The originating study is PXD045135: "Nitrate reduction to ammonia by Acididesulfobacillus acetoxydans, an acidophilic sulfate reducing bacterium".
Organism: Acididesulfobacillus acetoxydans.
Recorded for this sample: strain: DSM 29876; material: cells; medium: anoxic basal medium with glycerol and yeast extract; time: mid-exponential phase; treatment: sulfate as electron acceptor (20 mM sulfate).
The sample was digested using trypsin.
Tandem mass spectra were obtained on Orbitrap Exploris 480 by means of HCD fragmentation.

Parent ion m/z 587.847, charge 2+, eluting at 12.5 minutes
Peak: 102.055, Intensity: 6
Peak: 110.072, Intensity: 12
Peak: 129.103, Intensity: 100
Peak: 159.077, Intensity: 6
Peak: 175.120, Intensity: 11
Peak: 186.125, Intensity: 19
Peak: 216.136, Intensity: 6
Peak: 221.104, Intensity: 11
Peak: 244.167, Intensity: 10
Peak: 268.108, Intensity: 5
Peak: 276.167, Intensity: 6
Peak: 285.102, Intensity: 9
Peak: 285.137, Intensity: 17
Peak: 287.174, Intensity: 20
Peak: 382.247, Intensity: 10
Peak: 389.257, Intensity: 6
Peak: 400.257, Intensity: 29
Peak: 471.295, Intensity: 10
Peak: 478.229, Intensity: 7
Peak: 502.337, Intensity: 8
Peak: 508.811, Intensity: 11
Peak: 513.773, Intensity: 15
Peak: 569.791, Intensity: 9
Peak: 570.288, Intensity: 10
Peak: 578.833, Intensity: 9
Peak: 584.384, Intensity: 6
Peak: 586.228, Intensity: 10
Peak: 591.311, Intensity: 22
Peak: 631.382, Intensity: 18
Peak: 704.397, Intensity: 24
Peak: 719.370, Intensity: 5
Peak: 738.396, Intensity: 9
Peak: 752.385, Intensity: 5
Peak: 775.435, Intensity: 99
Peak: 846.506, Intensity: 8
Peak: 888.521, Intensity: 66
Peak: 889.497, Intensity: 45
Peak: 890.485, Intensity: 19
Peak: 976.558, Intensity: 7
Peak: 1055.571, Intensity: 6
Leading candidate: TGKIAILRSES 0.99
Modified residues: none
Intensity explained: 47%
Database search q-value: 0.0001
Organism: Acididesulfobacillus acetoxydans
Observed mass: 1173.679 Da
Fragment ions:
ion	m/z
imm(E)	102.055
b2	159.077
internal-GK	186.125
b3	287.174
b4-H2O	382.247
b4	400.257
b5	471.295
y4	478.229
y9++	508.811
b6	584.384
y5	591.311
y6	704.397
y7	775.435
y8	888.521
Probable second peptide in the scan: M(+15.99)HSVDPTESKEILTR [z=3] - y1 175.120, y2 276.167, b2 285.102, y4 502.337, b5 586.228, y5 631.382, y7 846.506